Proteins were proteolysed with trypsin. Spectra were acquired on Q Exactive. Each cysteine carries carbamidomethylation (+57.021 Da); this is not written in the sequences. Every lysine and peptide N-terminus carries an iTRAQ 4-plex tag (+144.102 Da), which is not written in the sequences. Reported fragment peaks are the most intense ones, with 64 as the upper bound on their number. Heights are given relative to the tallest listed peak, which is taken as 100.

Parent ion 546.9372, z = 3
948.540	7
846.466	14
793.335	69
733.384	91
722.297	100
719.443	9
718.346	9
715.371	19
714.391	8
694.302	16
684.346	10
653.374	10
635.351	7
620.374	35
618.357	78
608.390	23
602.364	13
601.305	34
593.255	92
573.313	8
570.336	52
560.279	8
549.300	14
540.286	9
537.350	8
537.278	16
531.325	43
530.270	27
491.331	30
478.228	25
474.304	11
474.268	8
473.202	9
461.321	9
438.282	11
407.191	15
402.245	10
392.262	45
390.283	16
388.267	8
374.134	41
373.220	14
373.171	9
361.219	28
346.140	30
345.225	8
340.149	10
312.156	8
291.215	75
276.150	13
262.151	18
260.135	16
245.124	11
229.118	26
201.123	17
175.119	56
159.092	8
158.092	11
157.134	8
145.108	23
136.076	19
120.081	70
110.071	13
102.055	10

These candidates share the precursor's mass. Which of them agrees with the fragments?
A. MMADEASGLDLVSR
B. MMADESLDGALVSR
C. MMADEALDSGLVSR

Answer: C

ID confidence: firm, 99%
Assignments: 175.119 y1, 262.151 y2, 361.219 y3, 474.304 y4, 531.325 y5, 618.357 y6, 733.384 y7, 846.466 y8, 276.150 b1, 407.191 b2, 478.228 b3, 593.255 b4, 722.297 b5, 793.335 b6, 158.092 y1-NH3, 245.124 y2-NH3, 715.371 y7-H2O, 694.302 a5, 201.123 int LD-CO, 229.118 int LD, 373.171 int LDSG, 102.055 imm(E), 145.108 cleaved tag